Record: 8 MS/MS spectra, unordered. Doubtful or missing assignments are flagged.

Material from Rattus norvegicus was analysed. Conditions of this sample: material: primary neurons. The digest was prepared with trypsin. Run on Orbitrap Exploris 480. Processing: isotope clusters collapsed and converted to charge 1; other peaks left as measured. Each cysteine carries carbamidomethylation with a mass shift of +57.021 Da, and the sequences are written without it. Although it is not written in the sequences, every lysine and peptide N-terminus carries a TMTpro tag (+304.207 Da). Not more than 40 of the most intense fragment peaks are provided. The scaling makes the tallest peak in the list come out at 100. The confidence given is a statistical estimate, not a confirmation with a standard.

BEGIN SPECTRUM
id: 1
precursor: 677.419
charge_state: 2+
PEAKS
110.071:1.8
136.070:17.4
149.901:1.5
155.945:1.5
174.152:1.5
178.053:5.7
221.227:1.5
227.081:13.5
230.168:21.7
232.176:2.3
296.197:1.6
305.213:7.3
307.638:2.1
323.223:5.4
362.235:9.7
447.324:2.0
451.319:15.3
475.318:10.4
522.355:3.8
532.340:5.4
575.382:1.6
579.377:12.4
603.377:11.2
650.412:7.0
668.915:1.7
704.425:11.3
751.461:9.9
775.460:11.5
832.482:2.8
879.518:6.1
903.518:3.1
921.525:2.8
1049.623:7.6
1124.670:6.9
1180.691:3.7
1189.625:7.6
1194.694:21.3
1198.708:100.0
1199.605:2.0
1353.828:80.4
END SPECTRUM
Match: GLGATAGAK (confidence 50%); else GIGATAGAK (confidence 50%)
Ion assignments for the first candidate: [(305.21, "cleaved tag"), (362.24, "b1"), (447.32, "a2"), (451.32, "y1"), (475.32, "b2"), (522.36, "y2"), (532.34, "b3"), (575.38, "a4"), (579.38, "y3"), (603.38, "b4"), (650.41, "y4"), (704.43, "b5"), (751.46, "y5"), (775.46, "b6"), (832.48, "b7"), (879.52, "y7"), (903.52, "b8"), (1353.83, "parent")]

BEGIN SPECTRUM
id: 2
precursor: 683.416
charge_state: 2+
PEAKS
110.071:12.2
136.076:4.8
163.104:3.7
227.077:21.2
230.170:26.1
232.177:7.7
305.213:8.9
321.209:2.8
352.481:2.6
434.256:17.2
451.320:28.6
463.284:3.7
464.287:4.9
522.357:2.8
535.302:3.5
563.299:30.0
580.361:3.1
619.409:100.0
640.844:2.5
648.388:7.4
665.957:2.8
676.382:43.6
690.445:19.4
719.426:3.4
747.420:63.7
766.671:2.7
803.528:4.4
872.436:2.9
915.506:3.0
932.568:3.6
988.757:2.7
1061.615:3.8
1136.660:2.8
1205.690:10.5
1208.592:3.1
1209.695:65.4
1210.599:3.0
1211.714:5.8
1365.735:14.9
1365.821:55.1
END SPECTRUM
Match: EELAPAK (confidence 99%)
Ion assignments: [(305.21, "cleaved tag"), (434.26, "b1"), (451.32, "y1"), (522.36, "y2"), (535.30, "a2"), (563.30, "b2"), (619.41, "y3"), (648.39, "a3"), (676.38, "b3"), (690.45, "y4"), (719.43, "a4"), (747.42, "b4"), (803.53, "y5"), (915.51, "b6"), (932.57, "y6"), (1365.82, "parent")]

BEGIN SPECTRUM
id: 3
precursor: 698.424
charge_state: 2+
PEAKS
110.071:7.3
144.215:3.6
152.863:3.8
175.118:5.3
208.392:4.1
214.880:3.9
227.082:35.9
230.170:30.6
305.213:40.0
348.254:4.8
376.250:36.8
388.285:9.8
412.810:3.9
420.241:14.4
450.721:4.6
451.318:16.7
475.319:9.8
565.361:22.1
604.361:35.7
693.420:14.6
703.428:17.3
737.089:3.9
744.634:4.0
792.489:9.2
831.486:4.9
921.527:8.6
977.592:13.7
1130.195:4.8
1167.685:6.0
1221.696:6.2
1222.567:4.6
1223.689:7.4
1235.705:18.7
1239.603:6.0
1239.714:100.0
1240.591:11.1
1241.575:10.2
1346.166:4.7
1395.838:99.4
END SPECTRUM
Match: AVEVQNK (confidence 99%)
Ion assignments: [(305.21, "cleaved tag"), (348.25, "a1"), (376.25, "b1"), (451.32, "y1"), (475.32, "b2"), (565.36, "y2"), (604.36, "b3"), (693.42, "y3"), (703.43, "b4"), (792.49, "y4"), (831.49, "b5"), (921.53, "y5"), (1395.84, "parent")]

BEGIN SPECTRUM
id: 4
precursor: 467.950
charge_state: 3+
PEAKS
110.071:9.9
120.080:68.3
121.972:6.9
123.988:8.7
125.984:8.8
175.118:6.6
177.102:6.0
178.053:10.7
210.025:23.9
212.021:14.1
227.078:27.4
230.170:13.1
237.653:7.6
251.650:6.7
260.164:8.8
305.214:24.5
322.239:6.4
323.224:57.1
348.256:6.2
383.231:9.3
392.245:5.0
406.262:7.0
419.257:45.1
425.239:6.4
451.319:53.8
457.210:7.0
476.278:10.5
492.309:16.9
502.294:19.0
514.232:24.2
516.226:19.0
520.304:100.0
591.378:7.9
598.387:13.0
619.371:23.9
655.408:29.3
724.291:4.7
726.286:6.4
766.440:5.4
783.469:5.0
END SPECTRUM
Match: NTVQGFK (confidence 95%)
Ion assignments: [(120.08, "F immonium"), (305.21, "cleaved tag"), (419.26, "b1"), (451.32, "y1"), (492.31, "a2"), (502.29, "b2-H2O"), (520.30, "b2"), (591.38, "a3"), (598.39, "y2"), (619.37, "b3"), (655.41, "y3"), (766.44, "y4-NH3"), (783.47, "y4")]

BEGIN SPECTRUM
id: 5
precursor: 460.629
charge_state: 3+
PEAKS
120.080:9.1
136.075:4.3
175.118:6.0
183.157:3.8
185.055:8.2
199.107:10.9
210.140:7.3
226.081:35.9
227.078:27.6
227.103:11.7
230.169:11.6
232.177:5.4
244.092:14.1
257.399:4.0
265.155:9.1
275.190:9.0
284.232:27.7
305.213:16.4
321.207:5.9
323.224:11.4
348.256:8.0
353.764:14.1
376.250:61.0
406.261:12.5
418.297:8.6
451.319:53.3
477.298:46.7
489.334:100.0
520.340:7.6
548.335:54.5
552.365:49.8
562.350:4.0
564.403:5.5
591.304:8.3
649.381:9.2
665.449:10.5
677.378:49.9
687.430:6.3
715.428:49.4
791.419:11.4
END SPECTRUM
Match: unidentified

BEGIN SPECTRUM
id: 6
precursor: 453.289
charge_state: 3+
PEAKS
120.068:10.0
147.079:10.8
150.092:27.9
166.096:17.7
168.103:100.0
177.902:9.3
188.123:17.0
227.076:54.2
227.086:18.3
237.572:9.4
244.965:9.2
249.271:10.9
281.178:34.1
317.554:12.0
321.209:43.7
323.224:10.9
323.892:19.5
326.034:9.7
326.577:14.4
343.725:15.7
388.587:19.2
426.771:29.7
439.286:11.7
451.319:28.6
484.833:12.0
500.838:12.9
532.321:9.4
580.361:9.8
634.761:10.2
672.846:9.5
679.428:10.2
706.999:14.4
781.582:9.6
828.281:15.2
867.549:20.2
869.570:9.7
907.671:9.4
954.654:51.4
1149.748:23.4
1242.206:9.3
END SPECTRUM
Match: no peptide assigned

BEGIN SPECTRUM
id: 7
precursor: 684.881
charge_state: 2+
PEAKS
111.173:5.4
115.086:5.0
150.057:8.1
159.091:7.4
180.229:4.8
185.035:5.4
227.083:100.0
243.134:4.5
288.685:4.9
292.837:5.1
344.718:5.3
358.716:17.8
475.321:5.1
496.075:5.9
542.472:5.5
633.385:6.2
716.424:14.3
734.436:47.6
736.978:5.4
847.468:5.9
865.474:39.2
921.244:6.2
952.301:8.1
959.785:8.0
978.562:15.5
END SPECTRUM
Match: no peptide assigned

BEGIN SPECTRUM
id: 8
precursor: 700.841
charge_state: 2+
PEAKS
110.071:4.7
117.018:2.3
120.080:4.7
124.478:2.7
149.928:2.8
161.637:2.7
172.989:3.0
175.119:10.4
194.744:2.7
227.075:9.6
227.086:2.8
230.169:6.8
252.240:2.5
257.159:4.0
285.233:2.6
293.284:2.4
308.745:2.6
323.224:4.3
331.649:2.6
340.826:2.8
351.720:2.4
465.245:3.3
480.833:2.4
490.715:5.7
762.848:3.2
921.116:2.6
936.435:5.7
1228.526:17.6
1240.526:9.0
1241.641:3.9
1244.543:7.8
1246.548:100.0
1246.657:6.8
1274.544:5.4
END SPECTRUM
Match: no confident match